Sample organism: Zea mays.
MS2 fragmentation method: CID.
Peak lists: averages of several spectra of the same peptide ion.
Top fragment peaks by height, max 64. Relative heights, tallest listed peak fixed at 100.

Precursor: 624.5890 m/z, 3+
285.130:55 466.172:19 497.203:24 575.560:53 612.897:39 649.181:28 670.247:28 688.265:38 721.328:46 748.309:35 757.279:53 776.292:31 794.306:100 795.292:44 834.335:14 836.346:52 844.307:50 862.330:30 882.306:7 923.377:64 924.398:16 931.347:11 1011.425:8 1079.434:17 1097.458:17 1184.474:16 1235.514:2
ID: FHGGDSSSSSSDSDDEKK
Confidence: 0.90
Elemental formula: C73H110N22O36
Residues the ladder does not order: G3-S7, S13-K18
Interpreted peaks: y6 721.33, y7 836.35, y8 923.38, y10 1097.46, y11 1184.47, y16²⁺ 794.31, y17³⁺ 575.56, b2 285.13, b7 688.27, b9 862.33, y9-NH3²⁺ 497.20, y10-H2O 1079.43, b7-H2O 670.25, b8-H2O 757.28, b9-H2O 844.31, b10-H2O 931.35, b10-H2O²⁺ 466.17, a9 834.34